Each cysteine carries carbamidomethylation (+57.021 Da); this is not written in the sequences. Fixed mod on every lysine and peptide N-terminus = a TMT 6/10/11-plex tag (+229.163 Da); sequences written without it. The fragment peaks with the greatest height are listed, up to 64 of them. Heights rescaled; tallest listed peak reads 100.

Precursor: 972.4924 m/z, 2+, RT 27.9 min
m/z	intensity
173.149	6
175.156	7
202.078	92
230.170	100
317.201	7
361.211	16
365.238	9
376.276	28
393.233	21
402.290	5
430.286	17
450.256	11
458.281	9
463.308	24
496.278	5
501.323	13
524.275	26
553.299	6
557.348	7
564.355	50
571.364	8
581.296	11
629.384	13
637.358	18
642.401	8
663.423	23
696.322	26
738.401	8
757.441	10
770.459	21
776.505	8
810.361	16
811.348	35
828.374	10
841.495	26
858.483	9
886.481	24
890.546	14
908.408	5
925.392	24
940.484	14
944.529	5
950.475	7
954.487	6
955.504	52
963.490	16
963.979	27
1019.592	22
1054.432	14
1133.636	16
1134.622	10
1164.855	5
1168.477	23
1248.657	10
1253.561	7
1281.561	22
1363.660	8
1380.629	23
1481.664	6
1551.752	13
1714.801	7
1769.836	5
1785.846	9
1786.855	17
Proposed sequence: YGMN(+0.98)DNENLVTSK - near certain
Elemental formula: C77[13C]8H136N18[15N]2O29S
Theoretical neutral mass: 1942.9712 Da
Precursor error: -0.5 ppm
Explained intensity: 53%
Backbone bonds with an ion: 12 of 12
Protein: PorT family protein (EU348_09140, A0A411DLV0)
Position in protein: 62-74
Neutral mass: 1942.970 Da
Interpreted peaks:
tag ion: 230.170
a1: 365.238
y1: 376.276
b1: 393.233
b2: 450.256
y2: 463.308
a3: 553.299
y3: 564.355
b3: 581.296
y4: 663.423
b4: 696.322
y5: 776.505
b5: 811.348
y6: 890.546
b6: 925.392
prec-H2O++: 963.490
prec-NH3++: 963.979
y7: 1019.592
b7: 1054.432
y8: 1133.636
b8: 1168.477
y9: 1248.657
a9: 1253.561
b9: 1281.561
b10: 1380.629
b11: 1481.664
y12: 1551.752

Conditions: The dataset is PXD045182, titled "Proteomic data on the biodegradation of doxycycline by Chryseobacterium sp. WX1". Organism(s): Chryseobacterium sp. P567. Sample details: strain: WX1; material: cells; time: 24 h; medium: doxycycline degradation medium. The peptides result from digestion with trypsin. For these measurements the instrument was Orbitrap Exploris 480 and fragmentation was done by HCD.